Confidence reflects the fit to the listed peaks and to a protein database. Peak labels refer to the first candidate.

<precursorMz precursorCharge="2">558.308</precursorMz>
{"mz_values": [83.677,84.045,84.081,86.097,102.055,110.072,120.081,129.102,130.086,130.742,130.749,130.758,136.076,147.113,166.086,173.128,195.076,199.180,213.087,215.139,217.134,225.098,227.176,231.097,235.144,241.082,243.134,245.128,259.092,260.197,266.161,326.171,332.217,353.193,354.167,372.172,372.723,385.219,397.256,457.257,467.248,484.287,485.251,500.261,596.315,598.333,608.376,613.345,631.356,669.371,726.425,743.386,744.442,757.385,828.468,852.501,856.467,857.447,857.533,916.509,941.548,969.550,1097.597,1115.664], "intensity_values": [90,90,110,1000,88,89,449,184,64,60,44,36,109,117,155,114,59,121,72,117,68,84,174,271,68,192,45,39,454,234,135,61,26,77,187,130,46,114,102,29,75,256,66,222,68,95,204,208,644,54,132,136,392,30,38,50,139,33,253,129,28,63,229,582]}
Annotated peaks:
y2: 260.20
y3: 397.26
y4: 484.29
y5: 631.36
y6: 744.44
y6 2+: 372.72
b2: 259.09
b3: 372.17
y5-H2O: 613.35
y6-H2O: 726.43
b2-H2O: 241.08
b3-H2O: 354.17
b4-H2O: 467.25
a1: 102.06
a2: 231.10
int(LL-CO): 199.18
int(EL-CO): 215.14
int(SH): 225.10
int(LL): 227.18
int(EL): 243.13
int(HK): 266.16
int(SHK): 353.19
int(LFSH): 485.25
int(FSHK): 500.26
immonium E-H2O: 84.05
immonium K-NH3: 84.08
immonium L/I: 86.10
immonium H: 110.07
immonium F: 120.08
Peptide: EELLFSHKL [0.99]
PTMs: none | Theoretical neutral mass: 1114.6023 Da | Backbone bonds with an ion: 6 of 8 | Neutral mass: 1114.601 Da | Order not shown by the fragments: K8-L9

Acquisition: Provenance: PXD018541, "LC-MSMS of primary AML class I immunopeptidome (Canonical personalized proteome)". The sample was sourced from Homo sapiens. Experimental condition: material: leukemic blasts; clinical group: acute myeloid leukemia; extract: MHC class I peptides. Protease treatment was omitted before the peptides were measured. MS used: Q Exactive HF.